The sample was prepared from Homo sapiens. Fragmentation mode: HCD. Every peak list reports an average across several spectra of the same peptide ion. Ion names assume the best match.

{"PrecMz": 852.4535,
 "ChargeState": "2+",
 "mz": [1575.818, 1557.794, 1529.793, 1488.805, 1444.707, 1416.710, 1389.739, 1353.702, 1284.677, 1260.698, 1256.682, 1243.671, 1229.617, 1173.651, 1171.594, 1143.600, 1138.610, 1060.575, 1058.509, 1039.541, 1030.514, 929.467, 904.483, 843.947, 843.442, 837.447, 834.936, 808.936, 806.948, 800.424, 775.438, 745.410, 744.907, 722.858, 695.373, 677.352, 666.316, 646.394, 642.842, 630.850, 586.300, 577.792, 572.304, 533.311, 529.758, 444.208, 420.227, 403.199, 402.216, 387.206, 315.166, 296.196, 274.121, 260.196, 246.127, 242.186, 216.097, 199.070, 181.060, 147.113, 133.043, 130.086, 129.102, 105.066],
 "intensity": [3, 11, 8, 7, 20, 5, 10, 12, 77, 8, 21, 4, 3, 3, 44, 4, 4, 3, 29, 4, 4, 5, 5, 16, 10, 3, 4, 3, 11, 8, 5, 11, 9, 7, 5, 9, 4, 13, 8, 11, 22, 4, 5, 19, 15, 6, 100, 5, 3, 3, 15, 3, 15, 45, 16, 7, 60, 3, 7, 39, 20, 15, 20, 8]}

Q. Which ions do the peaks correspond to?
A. y1 (147.113), y2 (260.196), y3 (420.227), y4 (533.311), y5 (646.394), y6 (775.438), y7 (904.483), y8 (1060.575), y10 (1260.698), y10++ (630.850), y11 (1389.739), y11++ (695.373), y12 (1488.805), y12++ (744.907), y13++ (808.936), b2 (216.097), b3 (315.166), b4 (444.208), b7 (800.424), b8 (929.467), b9 (1058.509), b9++ (529.758), b10 (1171.594), b10++ (586.300), b11 (1284.677), b11++ (642.842), b12 (1444.707), b12++ (722.858), b13 (1557.794), y1-H2O (129.102), y1-NH3 (130.086), y2-H2O (242.186), y3-H2O (402.216), y3-NH3 (403.199), y10-NH3 (1243.671), b2-NH3 (199.070), b10-NH3++ (577.792), a9 (1030.514), a10 (1143.600), a11 (1256.682), a12 (1416.710), a13 (1529.793), precursor-H2O++ (843.442), precursor-NH3++ (843.947), internal IC[Carbamidomethyl]-CO (246.127), internal IC[Carbamidomethyl] (274.121), internal LIC[Carbamidomethyl] (387.206), C(cam) immonium (133.043), y12++ 13C (745.410)

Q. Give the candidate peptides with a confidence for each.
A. SQVESLREELIC[Carbamidomethyl]LK [99%]

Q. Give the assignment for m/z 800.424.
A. The ion b7 accounts for m/z 800.424: the first 7 residues (SQVESLR), charge 1+.

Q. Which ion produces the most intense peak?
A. m/z 420.227: y3, the last 3 residues (CLK), charge 1+.